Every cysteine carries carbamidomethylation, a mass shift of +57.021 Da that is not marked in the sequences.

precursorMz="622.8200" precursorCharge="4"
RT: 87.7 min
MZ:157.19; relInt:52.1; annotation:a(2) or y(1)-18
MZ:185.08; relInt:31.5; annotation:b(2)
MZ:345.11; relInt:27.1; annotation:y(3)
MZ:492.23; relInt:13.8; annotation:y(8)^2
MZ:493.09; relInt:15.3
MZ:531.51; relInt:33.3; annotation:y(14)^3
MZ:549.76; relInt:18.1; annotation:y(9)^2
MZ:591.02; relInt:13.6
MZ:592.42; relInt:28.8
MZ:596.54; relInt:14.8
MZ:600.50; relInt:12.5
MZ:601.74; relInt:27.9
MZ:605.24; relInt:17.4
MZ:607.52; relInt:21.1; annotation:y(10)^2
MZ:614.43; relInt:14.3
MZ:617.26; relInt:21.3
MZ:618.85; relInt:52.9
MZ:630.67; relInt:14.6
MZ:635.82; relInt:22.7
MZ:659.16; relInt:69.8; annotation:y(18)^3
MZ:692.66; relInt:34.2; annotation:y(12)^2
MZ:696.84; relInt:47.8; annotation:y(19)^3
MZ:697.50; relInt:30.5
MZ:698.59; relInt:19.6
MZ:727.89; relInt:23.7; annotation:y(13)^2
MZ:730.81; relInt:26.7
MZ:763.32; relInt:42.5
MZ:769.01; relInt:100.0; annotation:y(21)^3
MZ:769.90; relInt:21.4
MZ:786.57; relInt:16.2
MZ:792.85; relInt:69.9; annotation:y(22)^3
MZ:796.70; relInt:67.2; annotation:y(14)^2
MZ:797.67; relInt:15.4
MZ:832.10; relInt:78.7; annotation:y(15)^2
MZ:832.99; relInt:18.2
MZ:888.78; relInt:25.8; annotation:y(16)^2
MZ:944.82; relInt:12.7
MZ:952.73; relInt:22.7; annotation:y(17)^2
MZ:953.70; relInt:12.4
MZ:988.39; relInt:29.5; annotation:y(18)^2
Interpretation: LADTLAQLAHAGLDDFYRGDIGR (confident)
Modified residues: none
Molecular formula: C109H170N32O35
Calculated monoisotopic mass: 2487.2506 Da
Bonds covered: 14 of 22
Protein: Gamma-glutamyltransferase (KEC54_05900, A0AAX3WKK1)
Position in protein: 189-211
Organism: Methylorubrum extorquens
Observed mass: 2487.251 Da
Order not fixed by the main ion series: D3-T4, G12-L13, F16-D20, I21-R23

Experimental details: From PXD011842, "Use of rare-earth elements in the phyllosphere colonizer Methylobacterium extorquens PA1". Sample origin: Methylorubrum extorquens PA1. Proteolysis: trypsin. Mass spectrometer: Orbitrap Fusion. Fragmentation method: HCD. Fragment m/z values are accurate only to about 0.5.